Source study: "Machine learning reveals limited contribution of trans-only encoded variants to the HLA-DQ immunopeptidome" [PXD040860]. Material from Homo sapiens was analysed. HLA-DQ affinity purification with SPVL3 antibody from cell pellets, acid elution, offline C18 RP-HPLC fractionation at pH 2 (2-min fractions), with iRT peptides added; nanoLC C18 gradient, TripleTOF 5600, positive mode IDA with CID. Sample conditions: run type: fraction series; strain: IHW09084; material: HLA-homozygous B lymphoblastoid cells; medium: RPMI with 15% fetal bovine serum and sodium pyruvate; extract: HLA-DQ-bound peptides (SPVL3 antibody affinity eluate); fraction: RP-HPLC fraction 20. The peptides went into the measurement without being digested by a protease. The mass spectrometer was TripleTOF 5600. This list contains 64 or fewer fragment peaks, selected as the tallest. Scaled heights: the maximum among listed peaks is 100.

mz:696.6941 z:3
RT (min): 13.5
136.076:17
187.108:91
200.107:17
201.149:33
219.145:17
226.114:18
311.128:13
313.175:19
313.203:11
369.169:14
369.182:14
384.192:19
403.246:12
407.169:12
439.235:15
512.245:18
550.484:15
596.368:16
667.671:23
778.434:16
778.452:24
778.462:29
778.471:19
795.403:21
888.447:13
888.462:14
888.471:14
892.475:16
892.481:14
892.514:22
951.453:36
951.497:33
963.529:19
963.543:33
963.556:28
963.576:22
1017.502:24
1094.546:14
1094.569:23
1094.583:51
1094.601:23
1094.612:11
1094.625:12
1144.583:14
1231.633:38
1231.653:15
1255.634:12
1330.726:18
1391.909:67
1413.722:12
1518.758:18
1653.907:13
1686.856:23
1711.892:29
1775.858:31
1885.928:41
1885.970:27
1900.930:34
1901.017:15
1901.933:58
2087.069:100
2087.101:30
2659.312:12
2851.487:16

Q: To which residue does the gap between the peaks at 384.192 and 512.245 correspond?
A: The interval measures 128.053 and matches glutamine (Q), residue mass 128.059.

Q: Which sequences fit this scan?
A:
- SPQAQVM[Oxidation]VHMANPRQPLPA	0.99

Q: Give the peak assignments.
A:
m/z 187.108: y2+
m/z 1901.933: b17+
m/z 1094.583: y10+
m/z 1231.633: y11+
m/z 963.543: y9+
m/z 951.497: b17++
m/z 778.452: y7+
m/z 892.514: y8+
m/z 384.192: b4+
m/z 512.245: b5+
m/z 1330.726: y12+
m/z 888.462: y16++

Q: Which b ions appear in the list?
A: b4, b5 and b17.

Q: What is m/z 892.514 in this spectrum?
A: For m/z 892.514, the assignment is y8+: the last 8 residues (NPRQPLPA), charge 1+.

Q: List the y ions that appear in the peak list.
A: y2, y7, y8, y9, y10, y11, y12 and y16.

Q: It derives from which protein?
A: Sushi domain-containing protein 3 (SUSD3, Q96L08), residues 220 to 238.